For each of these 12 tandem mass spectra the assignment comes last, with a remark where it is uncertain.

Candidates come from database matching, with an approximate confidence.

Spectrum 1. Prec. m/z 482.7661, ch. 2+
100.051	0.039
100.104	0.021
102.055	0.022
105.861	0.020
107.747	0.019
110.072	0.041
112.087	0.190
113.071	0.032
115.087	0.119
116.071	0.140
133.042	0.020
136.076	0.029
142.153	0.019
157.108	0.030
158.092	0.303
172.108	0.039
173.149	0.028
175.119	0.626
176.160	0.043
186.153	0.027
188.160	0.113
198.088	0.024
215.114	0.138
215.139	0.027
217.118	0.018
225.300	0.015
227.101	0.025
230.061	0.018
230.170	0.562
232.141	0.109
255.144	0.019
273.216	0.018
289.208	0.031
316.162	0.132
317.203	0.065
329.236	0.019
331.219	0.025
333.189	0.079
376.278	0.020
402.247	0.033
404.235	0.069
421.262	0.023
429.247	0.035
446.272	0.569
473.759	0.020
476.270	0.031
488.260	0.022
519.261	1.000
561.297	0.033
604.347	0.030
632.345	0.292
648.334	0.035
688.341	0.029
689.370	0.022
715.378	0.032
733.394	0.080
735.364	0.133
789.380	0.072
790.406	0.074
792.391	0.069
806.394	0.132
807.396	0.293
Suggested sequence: (+229.16)-SSDLTGR
Conf.: firm, 99%
Not ruled out: none in contention
Monoisotopic mass: 963.5188 Da | Measured neutral mass: 963.518 Da | Termini: one end was not made by the enzyme | Order not fixed by the main ion series: none
Labelled peaks: 112.087 (imm. R-NH3); 157.108 (y1-H2O); 158.092 (y1-NH3); 175.119 (y1); 215.114 (y2-NH3); 215.139 (int(LT)); 230.170 (tag ion); 232.141 (y2); 289.208 (a1); 316.162 (y3-NH3); 317.203 (b1); 333.189 (y3); 404.235 (b2); 429.247 (y4-NH3); 446.272 (y4); 473.759 (precursor-H2O++); 519.261 (b3); 561.297 (y5); 604.347 (a4); 632.345 (b4); 648.334 (y6); 715.378 (b5-H2O); 733.394 (b5)

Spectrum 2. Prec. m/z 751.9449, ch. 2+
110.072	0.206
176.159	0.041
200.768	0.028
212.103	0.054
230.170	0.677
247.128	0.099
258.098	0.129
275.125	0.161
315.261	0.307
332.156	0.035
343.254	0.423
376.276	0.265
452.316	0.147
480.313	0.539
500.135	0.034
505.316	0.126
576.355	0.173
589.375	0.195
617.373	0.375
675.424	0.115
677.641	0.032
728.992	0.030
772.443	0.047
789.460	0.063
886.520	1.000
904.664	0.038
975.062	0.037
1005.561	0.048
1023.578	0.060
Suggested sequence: (+229.16)-IHHPNVAEK(+229.16)
Conf.: firm, 99%
Not ruled out: none in contention
Monoisotopic mass: 1501.8771 Da | Measured neutral mass: 1501.875 Da | Termini: one end was not made by the enzyme | Order not fixed by the main ion series: none
Labelled peaks: 110.072 (imm. H); 212.103 (int(PN)); 230.170 (tag ion); 247.128 (int(HH-CO)); 275.125 (int(HH)); 315.261 (a1); 343.254 (b1); 376.276 (y1); 452.316 (a2); 480.313 (b2); 505.316 (y2); 576.355 (y3); 589.375 (a3); 617.373 (b3); 675.424 (y4); 772.443 (y5-NH3); 789.460 (y5); 886.520 (y6); 1005.561 (y7-H2O); 1023.578 (y7)

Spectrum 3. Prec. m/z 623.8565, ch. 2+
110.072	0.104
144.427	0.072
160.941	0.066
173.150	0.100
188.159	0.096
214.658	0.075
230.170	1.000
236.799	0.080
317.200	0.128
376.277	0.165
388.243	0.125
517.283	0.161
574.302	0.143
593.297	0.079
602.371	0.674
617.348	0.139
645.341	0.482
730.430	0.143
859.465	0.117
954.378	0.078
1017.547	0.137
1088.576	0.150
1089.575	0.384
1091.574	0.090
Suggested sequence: (+229.16)-SAEGAPQ(+0.98)K(+229.16)
Conf.: good, 95%
Not ruled out: none in contention
Monoisotopic mass: 1245.6971 Da | Measured neutral mass: 1245.698 Da | Order not fixed by the main ion series: P6-Q7
Labelled peaks: 230.170 (tag ion); 317.200 (b1); 376.277 (y1); 388.243 (b2); 517.283 (b3); 574.302 (b4); 602.371 (y3); 617.348 (a5); 645.341 (b5); 730.430 (y5); 859.465 (y6)

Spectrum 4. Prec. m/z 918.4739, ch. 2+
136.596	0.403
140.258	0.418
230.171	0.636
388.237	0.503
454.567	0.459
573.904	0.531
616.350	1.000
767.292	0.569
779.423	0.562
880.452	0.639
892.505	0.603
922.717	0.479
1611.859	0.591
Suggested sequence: (+229.16)-GTLDYLPPEM(+15.99)IEGR
Conf.: fair, 80%
Not ruled out: something else (speculative, 20%)
Measured neutral mass: 1834.933 Da
Labelled peaks: 230.171 (tag ion); 388.237 (b2); 616.350 (b4); 779.423 (b5); 880.452 (y8-CH4SO); 892.505 (b6)

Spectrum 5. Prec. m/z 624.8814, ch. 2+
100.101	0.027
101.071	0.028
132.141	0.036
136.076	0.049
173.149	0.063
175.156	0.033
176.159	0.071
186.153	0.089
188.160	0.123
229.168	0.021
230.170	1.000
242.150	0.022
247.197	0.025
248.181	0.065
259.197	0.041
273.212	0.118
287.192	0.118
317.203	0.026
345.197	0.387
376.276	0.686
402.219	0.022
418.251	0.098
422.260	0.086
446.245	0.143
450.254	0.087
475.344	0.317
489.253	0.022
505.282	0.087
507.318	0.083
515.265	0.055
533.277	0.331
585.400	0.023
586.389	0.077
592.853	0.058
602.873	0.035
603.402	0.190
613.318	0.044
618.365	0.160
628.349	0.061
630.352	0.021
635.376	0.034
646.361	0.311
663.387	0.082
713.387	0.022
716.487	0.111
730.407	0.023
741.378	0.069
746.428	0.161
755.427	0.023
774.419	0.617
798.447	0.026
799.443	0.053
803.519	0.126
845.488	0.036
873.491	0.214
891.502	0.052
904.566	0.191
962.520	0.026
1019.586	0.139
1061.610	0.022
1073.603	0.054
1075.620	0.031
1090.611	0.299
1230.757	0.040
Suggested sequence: (+229.16)-DTSLQVK(+229.16)
Conf.: firm, 99%
Not ruled out: none in contention
Monoisotopic mass: 1247.7491 Da | Measured neutral mass: 1247.748 Da | Termini: one end was not made by the enzyme | Order not fixed by the main ion series: none
Labelled peaks: 101.071 (imm. Q); 230.170 (tag ion); 242.150 (int(LQ)); 317.203 (a1); 345.197 (b1); 376.276 (y1); 418.251 (a2); 446.245 (b2); 475.344 (y2); 505.282 (a3); 515.265 (b3-H2O); 533.277 (b3); 603.402 (y3); 618.365 (a4); 628.349 (b4-H2O); 646.361 (b4); 716.487 (y4); 746.428 (a5); 774.419 (b5); 803.519 (y5); 845.488 (a6); 873.491 (b6); 904.566 (y6)

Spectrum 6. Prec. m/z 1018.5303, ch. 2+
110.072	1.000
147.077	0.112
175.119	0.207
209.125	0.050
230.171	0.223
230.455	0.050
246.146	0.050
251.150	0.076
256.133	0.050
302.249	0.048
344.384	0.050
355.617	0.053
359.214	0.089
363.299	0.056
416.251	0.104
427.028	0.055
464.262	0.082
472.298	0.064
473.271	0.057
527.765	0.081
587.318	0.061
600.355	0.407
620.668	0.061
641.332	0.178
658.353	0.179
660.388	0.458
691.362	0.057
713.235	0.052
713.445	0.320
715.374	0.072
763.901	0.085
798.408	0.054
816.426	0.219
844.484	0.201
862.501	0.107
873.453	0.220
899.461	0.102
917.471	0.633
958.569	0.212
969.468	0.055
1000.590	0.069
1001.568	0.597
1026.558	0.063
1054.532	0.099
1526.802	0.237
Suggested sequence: (+229.16)-ELQLC(+57.02)SRRLC(+57.02)AEDR as its M+1 isotope
Conf.: fair, 65%
Not ruled out: something else (speculative, 35%)
Measured neutral mass: 2035.046 Da (M+1 peak)
Labelled peaks: 175.119 (y1); 230.171 (tag ion); 359.214 (b1); 472.298 (b2); 600.355 (b3); 713.445 (b4); 873.453 (b12++)

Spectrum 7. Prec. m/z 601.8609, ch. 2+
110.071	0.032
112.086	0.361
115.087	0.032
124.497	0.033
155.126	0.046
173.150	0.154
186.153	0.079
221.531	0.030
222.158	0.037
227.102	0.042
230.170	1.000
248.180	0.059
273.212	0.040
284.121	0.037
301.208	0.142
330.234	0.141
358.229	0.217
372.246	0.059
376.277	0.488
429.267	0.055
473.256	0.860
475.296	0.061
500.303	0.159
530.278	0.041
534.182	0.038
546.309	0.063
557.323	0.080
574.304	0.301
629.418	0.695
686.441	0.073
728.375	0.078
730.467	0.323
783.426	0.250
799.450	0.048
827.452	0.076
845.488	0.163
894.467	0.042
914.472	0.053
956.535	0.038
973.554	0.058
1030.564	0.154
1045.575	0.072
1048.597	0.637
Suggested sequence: (+229.16)-QDTPGVK(+229.16)
Conf.: good, 95%
Not ruled out: none in contention
Monoisotopic mass: 1201.7072 Da | Measured neutral mass: 1201.707 Da | Termini: one end was not made by the enzyme | Order not fixed by the main ion series: P4-G5
Labelled peaks: 230.170 (tag ion); 330.234 (a1); 358.229 (b1); 376.277 (y1); 473.256 (b2); 546.309 (a3); 574.304 (b3); 629.418 (y4); 728.375 (b5); 730.467 (y5); 799.450 (a6); 827.452 (b6); 845.488 (y6)

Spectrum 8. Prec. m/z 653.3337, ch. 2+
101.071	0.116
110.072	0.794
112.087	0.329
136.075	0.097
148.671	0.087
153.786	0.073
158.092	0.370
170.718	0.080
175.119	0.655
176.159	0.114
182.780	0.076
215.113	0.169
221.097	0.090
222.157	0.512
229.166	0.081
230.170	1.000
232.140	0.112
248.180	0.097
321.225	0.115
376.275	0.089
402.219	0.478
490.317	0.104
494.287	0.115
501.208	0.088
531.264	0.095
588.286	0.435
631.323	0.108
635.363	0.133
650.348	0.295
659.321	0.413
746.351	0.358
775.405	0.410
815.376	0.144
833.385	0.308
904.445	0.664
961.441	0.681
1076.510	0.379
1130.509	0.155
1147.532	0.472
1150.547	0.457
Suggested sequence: (+229.16)-GDEGASSQIGR
Conf.: firm, 99%
Not ruled out: none in contention
Monoisotopic mass: 1304.6523 Da | Measured neutral mass: 1304.653 Da | Termini: one end was not made by the enzyme | Order not fixed by the main ion series: G1-D2
Labelled peaks: 101.071 (imm. Q); 112.087 (imm. R-NH3); 158.092 (y1-NH3); 175.119 (y1); 215.113 (y2-NH3); 230.170 (tag ion); 232.140 (y2); 402.219 (b2); 531.264 (b3); 588.286 (b4); 631.323 (a5); 659.321 (b5); 746.351 (b6); 775.405 (y8); 815.376 (b7-H2O); 833.385 (b7); 904.445 (y9); 961.441 (b8)

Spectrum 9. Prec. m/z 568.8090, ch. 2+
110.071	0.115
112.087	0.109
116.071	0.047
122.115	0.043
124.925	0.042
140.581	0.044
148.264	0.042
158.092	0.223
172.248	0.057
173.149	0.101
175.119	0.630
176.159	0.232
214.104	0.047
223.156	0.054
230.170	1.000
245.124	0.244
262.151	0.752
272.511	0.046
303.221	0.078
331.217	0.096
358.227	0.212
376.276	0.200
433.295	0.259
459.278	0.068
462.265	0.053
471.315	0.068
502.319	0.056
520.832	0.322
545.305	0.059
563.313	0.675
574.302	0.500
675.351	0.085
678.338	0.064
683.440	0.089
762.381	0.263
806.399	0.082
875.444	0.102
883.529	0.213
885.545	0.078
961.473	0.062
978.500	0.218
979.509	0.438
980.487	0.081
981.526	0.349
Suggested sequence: (+229.16)-TQN(+0.98)TSLSR
Conf.: firm, 99%
Not ruled out: none in contention
Monoisotopic mass: 1135.6036 Da | Measured neutral mass: 1135.603 Da | Order not fixed by the main ion series: none
Labelled peaks: 112.087 (imm. R-NH3); 158.092 (y1-NH3); 175.119 (y1); 230.170 (tag ion); 245.124 (y2-NH3); 262.151 (y2); 303.221 (a1); 331.217 (b1); 459.278 (b2); 462.265 (y4); 545.305 (y5-H2O); 563.313 (y5); 574.302 (b3); 675.351 (b4); 678.338 (y6); 762.381 (b5); 806.399 (y7)

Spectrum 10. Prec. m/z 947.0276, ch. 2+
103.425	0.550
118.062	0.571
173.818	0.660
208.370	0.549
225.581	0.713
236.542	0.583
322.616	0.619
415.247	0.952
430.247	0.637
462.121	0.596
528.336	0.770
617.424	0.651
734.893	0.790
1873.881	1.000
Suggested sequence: none found
Measured neutral mass: 1892.041 Da

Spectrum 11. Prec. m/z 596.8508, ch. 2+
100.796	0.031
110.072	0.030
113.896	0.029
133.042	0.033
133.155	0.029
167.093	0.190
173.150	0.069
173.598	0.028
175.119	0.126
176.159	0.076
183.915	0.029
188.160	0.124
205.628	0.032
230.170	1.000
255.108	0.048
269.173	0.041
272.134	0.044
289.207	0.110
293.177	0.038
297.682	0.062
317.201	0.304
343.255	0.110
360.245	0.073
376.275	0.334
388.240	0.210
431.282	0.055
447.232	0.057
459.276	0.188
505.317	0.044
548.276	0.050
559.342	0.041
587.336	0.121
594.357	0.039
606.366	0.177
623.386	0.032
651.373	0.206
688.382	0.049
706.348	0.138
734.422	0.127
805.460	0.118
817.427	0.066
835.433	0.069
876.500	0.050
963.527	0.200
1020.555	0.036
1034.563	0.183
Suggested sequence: (+229.16)-SAAQTEK(+229.16)
Conf.: firm, 99%
Not ruled out: none in contention
Monoisotopic mass: 1191.6865 Da | Measured neutral mass: 1191.687 Da | Termini: one end was not made by the enzyme | Order not fixed by the main ion series: none
Labelled peaks: 230.170 (tag ion); 289.207 (a1); 317.201 (b1); 360.245 (a2); 376.275 (y1); 388.240 (b2); 431.282 (a3); 459.276 (b3); 505.317 (y2); 559.342 (a4); 587.336 (b4); 606.366 (y3); 688.382 (b5); 734.422 (y4); 805.460 (y5); 817.427 (b6); 876.500 (y6)

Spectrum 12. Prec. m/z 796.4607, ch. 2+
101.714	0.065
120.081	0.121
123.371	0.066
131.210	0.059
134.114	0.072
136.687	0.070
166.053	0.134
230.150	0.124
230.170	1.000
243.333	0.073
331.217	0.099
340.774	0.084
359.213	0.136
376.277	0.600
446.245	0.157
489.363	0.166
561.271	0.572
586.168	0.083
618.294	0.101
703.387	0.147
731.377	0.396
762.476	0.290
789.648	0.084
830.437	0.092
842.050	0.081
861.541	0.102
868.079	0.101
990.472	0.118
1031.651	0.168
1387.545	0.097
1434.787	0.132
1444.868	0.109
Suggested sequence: (+229.16)-ESDGLVC(+57.02)LLK(+229.16)
Conf.: firm, 99%
Not ruled out: none in contention
Monoisotopic mass: 1590.9057 Da | Measured neutral mass: 1590.907 Da | Termini: one end was not made by the enzyme | Order not fixed by the main ion series: none
Labelled peaks: 230.170 (tag ion); 331.217 (a1); 359.213 (b1); 376.277 (y1); 446.245 (b2); 489.363 (y2); 561.271 (b3); 618.294 (b4); 703.387 (a5); 731.377 (b5); 762.476 (y4); 830.437 (b6); 861.541 (y5); 990.472 (b7); 1031.651 (y7)

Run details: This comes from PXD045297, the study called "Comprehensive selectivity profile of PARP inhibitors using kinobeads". The biological source of the sample is Homo sapiens. The protein sample was treated with trypsin for digestion.